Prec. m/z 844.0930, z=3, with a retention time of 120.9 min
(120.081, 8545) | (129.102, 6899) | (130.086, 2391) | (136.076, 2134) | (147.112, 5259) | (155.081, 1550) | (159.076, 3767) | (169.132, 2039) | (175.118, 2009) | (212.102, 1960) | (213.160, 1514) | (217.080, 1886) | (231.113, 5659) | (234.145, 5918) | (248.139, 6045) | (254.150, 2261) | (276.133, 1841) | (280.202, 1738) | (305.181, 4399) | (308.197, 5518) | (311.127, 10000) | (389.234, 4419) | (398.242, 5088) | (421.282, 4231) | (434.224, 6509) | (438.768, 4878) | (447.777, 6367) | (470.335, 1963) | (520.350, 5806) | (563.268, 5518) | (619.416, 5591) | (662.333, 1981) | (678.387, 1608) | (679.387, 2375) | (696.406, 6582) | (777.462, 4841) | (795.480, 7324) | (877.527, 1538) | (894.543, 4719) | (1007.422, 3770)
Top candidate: QFPPILVVLASAASEDDDVEEASK (0.90)
Modifications: none; Error: +3.4 ppm; Bond coverage: 11 of 23; Source protein: VWFA domain-containing protein (COL6A6, A0ABI7ZNB0); Location: 132-155; Taxon: Felis catus; Neutral mass: 2529.257 Da
Fragment matches:
(120.081, 8545) imm F | (129.102, 6899) y(1)-18 | (130.086, 2391) y(1)-17 | (136.076, 2134) none | (147.112, 5259) y(1) | (155.081, 1550) none | (159.076, 3767) int AS | (169.132, 2039) none | (175.118, 2009) none | (212.102, 1960) none | (213.160, 1514) int LV | (217.080, 1886) int SE | (231.113, 5659) none | (234.145, 5918) y(2) | (248.139, 6045) a(2) | (254.150, 2261) none | (276.133, 1841) b(2) | (280.202, 1738) none | (305.181, 4399) y(3) | (308.197, 5518) int PPI | (311.127, 10000) none | (389.234, 4419) none | (398.242, 5088) none | (421.282, 4231) int PPIL | (434.224, 6509) y(4) | (438.768, 4878) none | (447.777, 6367) none | (470.335, 1963) none | (520.350, 5806) int PPILV | (563.268, 5518) y(5) | (619.416, 5591) int PPILVV | (662.333, 1981) y(6) | (678.387, 1608) none | (679.387, 2375) b(6)-17 | (696.406, 6582) b(6) | (777.462, 4841) b(7)-18 | (795.480, 7324) b(7) | (877.527, 1538) none | (894.543, 4719) b(8) | (1007.422, 3770) y(9)

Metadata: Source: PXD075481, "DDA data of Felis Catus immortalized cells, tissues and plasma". The sample comes from Felis catus. Sample conditions: material: brain tissue; health: healthy. The proteins underwent trypsin digestion. Instrument used: Q Exactive HF. Fragmentation used: HCD.